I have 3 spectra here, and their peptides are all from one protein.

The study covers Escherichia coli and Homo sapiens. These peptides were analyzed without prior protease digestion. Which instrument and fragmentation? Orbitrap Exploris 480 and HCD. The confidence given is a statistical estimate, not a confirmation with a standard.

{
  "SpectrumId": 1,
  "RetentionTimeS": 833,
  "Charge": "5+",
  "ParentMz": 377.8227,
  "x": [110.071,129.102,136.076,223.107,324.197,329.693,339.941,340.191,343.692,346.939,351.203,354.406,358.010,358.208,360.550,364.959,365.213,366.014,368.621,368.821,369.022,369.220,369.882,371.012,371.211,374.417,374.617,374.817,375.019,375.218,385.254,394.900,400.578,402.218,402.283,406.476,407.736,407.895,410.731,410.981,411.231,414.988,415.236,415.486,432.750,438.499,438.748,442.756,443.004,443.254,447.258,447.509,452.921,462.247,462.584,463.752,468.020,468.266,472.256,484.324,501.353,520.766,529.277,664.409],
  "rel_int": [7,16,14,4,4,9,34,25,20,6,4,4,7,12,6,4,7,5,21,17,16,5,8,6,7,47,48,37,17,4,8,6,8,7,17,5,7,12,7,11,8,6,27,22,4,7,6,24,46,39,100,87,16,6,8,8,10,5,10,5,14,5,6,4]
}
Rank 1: RLRMEKRHNYVRKV
Match confidence: 0.99
Matched peaks: 402.283 y3, 501.353 y4, 664.409 y5, 400.578 y9^3, 343.692 b5^2, 407.736 b6^2, 324.197 b7^3, 369.882 b8^3, 407.895 b9^3, 462.247 b10^3, 385.254 y3-NH3, 484.324 y4-NH3, 374.417 prec-NH3^5, 110.071 Imm-H, 136.076 Imm-Y, 374.617 prec-NH3^5 13C, 374.817 prec-NH3^5 13C2, 375.019 prec-NH3^5 13C3, 462.584 b10^3 13C

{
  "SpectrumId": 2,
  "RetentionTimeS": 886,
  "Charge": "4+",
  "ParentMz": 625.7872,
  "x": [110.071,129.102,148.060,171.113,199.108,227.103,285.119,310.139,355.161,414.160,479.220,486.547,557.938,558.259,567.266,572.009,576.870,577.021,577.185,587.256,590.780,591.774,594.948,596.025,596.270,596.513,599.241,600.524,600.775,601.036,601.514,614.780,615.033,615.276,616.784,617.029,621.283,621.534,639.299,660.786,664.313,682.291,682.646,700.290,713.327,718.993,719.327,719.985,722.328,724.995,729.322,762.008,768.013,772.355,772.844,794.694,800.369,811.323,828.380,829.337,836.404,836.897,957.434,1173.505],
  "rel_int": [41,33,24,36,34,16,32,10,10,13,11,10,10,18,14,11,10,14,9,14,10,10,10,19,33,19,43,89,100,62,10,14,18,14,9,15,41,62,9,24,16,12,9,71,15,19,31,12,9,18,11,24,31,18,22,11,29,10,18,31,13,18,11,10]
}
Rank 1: TPEQEKDKSHFTDKETGQEHE
Match confidence: 0.99
Matched peaks: 148.060 y1, 285.119 y2, 414.160 y3, 599.241 y5, 700.290 y6, 829.337 y7, 957.434 y8, 479.220 y8^2, 1173.505 y10, 587.256 y10^2, 660.786 y11^2, 729.322 y12^2, 486.547 y12^3, 772.844 y13^2, 836.897 y14^2, 558.259 y14^3, 639.299 y16^3, 724.995 y18^3, 768.013 y19^3, 800.369 y20^3, 600.524 y20^4, 199.108 b2, 828.380 b7, 590.780 b10^2, 664.313 b11^2, 772.355 b13^2, 836.404 b14^2, 557.938 b14^3, 682.291 y6-H2O, 811.323 y7-H2O, 310.139 b3-H2O, 171.113 a2, 621.283 prec-H2O^4, 621.534 prec-NH3^4, 227.103 int. PE, 355.161 int. PEQ, 110.071 Imm-H, 600.775 y20^4 13C

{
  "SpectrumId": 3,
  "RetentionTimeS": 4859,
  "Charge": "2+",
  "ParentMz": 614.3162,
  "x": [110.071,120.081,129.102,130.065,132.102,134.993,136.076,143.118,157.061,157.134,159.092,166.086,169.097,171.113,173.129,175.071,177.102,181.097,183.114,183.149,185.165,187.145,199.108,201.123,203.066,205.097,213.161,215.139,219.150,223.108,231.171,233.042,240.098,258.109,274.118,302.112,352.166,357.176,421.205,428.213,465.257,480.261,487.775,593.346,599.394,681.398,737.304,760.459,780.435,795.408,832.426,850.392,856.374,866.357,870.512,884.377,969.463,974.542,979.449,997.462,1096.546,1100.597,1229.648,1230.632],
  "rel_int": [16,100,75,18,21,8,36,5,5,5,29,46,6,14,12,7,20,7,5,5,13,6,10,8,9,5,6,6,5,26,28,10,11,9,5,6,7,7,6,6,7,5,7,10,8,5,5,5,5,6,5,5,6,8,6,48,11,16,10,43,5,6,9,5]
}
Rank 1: SDDSKFGFIVI
Match confidence: 0.99
Matched peaks: 132.102 y1, 231.171 y2, 203.066 b2, 737.304 b7, 884.377 b8, 997.462 b9, 213.161 y2-H2O, 258.109 b5-H2O^2, 979.449 b9-H2O, 175.071 a2, 969.463 a9, 352.166 int. FGF, 480.261 int. KFGF, 120.081 Imm-F

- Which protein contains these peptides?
  Eukaryotic peptide chain release factor subunit 1 (ETF1, P62495, Homo sapiens).

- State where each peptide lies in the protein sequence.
  SDDSKFGFIVI (141-151), RLRMEKRHNYVRKV (192-205), TPEQEKDKSHFTDKETGQEHE (347-367).

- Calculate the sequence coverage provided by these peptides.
  46 of 437 residues, which is 11%.